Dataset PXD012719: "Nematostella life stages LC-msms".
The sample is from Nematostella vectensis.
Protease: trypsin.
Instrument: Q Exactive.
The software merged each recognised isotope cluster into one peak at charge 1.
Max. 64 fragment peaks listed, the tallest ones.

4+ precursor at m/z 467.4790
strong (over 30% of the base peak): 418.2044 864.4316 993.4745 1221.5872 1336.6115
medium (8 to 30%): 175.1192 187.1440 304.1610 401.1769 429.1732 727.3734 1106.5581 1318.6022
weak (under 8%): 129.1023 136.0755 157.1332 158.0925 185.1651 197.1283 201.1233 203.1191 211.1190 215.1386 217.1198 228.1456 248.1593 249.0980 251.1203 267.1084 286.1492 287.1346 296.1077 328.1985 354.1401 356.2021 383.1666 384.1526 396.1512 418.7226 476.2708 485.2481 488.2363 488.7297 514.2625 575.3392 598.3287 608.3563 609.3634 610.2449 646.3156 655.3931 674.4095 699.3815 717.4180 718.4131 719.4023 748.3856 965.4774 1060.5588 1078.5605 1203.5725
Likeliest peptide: ARQELEHELDDLNER 99%
Formula: C76H123N25O30 | Calculated mass: 1865.8868 Da | Cleavages seen: 13 of 14 | Protein: Myosin motor domain-containing protein (NEMVEDRAFT_v1g60683, A7RUF8) | Protein positions: 417-431 | Species: Nematostella vectensis | Observed mass: 1865.887 Da | Order not fixed by the main ion series: A1-R2
Interpreted peaks:
158.0925: y1-NH3
175.1192: y1
211.1190: b2-NH3
228.1456: b2
249.0980: int(EH-H2O)
267.1084: int(EH)
286.1492: y2-H2O
287.1346: y2-NH3
304.1610: y2
356.2021: b3
396.1512: int(EHE)
401.1769: y3-NH3
418.2044: y3
485.2481: b4
488.2363: b8-H2O++
488.7297: b8-NH3++
514.2625: y4-NH3
598.3287: b5
646.3156: y5
699.3815: a6
727.3734: b6
864.4316: b7
965.4774: a8
993.4745: b8
1078.5605: a9
1106.5581: b9
1203.5725: b10-H2O
1221.5872: b10
1318.6022: b11-H2O
1336.6115: b11